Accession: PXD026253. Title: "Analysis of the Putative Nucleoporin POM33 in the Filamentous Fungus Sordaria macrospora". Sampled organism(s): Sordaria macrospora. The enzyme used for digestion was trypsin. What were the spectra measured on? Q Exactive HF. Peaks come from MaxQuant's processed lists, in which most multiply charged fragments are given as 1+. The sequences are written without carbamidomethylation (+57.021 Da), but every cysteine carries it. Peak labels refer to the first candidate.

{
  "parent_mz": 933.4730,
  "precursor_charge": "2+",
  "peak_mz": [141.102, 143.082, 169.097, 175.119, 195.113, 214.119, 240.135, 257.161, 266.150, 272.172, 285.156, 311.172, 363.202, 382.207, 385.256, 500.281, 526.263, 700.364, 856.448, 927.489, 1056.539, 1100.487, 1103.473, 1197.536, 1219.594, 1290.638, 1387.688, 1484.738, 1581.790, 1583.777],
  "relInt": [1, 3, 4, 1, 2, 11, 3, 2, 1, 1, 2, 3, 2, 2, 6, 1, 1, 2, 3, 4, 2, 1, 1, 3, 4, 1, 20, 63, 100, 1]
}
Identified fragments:
m/z 175.119: y1
m/z 272.172: y2
m/z 385.256: y3
m/z 500.281: y4
m/z 700.364: y6
m/z 856.448: y8
m/z 927.489: y9
m/z 1056.539: y10
m/z 1219.594: y11
m/z 1290.638: y12
m/z 1387.688: y13
m/z 1484.738: y14
m/z 1581.790: y15
m/z 143.082: b2
m/z 214.119: b3
m/z 285.156: b4
m/z 382.207: b5
m/z 257.161: a4
m/z 141.102: internal-AP-CO
m/z 169.097: internal-AP
m/z 195.113: internal-PP
m/z 240.135: internal-AAP
m/z 266.150: internal-APP
m/z 311.172: internal-AAAP
m/z 363.202: internal-APPP
m/z 526.263: internal-PPPAY
Peptide candidates: {"AAAAPPPAYEAGVAEDLPR": 0.99}
Molecular formula: C83H128N22O27 | Theoretical neutral mass: 1864.9319 Da | Intensity explained: 97% | From protein: Amino acid permease/ SLC12A domain-containing protein (SMACR_07244, A0A8S8ZL25) | Protein's organism: Sordaria macrospora | Precursor neutral mass: 1864.931 Da